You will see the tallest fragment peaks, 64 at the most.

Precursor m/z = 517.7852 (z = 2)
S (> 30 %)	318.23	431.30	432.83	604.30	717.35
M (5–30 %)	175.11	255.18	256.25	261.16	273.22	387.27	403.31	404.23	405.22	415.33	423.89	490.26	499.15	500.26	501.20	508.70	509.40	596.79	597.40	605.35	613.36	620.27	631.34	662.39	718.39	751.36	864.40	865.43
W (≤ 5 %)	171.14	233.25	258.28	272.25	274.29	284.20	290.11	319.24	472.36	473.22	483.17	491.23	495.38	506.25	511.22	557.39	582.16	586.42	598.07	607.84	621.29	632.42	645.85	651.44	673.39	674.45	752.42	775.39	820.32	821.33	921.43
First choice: GLFLSINDR
Conf.: almost certain
PTMs: none | Calculated mass: 1033.5556 Da | Precursor error: +0.2 ppm | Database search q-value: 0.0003
Explained peaks: y5 at 604.30, y7^2 at 432.83, b4 at 431.30, y6 at 717.35, b3 at 318.23, precursor-H2O^2 at 508.70, y3 at 404.23, b5-H2O or y4-NH3 at 500.26, y5+i at 605.35, y7 at 864.40, a4 at 403.31, y6+i at 718.39, y7-H2O^2 at 423.89, b6-H2O at 613.36, b6 at 631.34, y3+i at 405.22, a5 at 490.26, y1 at 175.11, y7+i at 865.43, b6+i at 632.42, b2 at 171.14

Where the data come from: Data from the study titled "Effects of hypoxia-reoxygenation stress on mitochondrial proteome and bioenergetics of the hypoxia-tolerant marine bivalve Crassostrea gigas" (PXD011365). The origin of the sample is Magallana gigas. The sample: material: gill mitochondria; extract: phosphoprotein-enriched mitochondrial proteins. Proteins were cut into peptides with trypsin. The fragment scans are low resolution (about ±0.5 m/z).